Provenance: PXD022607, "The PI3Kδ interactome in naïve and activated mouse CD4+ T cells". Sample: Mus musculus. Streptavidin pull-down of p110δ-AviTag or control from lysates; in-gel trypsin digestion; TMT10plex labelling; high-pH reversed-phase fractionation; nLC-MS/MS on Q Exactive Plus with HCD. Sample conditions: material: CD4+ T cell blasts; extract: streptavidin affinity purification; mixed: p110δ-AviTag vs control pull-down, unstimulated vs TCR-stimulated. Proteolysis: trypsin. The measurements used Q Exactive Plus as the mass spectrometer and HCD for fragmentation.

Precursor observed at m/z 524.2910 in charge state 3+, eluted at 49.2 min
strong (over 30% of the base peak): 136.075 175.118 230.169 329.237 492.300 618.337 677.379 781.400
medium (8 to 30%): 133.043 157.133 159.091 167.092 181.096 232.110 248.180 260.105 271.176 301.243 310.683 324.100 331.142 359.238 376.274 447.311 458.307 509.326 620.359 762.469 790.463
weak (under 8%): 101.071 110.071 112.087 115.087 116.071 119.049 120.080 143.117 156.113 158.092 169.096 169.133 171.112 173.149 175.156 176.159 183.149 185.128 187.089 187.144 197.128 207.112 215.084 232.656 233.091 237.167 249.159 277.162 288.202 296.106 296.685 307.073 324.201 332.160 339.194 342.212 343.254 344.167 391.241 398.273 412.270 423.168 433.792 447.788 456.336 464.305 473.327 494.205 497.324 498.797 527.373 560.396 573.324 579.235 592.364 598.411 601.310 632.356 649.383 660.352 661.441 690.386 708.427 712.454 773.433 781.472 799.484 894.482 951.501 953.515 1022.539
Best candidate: [+229.1629]-VYQGLYC[+57.0215]VAIR
Probability: 0.99
Other possibilities: n/a
Chemical formula: C69[13C]4H116N17[15N]O18S
Calculated monoisotopic mass: 1569.8540 Da
Intensity explained: 72%
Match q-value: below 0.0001
Source protein: 26S proteasome non-ATPase regulatory subunit 6 (Psmd6, Q99JI4)
Protein's organism: Mus musculus
Precursor neutral mass: 1569.851 Da
Order taken from the database: none
Fragment assignments: 101.071 is Q immonium, 112.087 is R-NH3 immonium, 133.043 is C(cam) immonium, 136.075 is Y immonium, 143.117 is int GL-CO, 157.133 is int AI-CO, 158.092 is y1-NH3, 171.112 is int GL, 175.118 is y1, 185.128 is int AI, 230.169 is intact tag, 232.110 is int C[+57.0215]V-CO, 260.105 is int C[+57.0215]V, 271.176 is y2-NH3, 288.202 is y2, 296.106 is int YC[+57.0215]-CO, 301.243 is a1, 324.100 is int YC[+57.0215], 329.237 is b1, 331.142 is int C[+57.0215]VA, 342.212 is y3-NH3, 359.238 is y3, 423.168 is int YC[+57.0215]V, 458.307 is y4, 464.305 is a2, 492.300 is b2, 494.205 is int GLYC[+57.0215], 592.364 is a3, 601.310 is y5-NH3, 618.337 is y5, 620.359 is b3, 649.383 is a4, 660.352 is b4-NH3, 677.379 is b4, 762.469 is a5, 773.433 is b5-NH3, 781.400 is y6, 790.463 is b5, 894.482 is y7, 951.501 is y8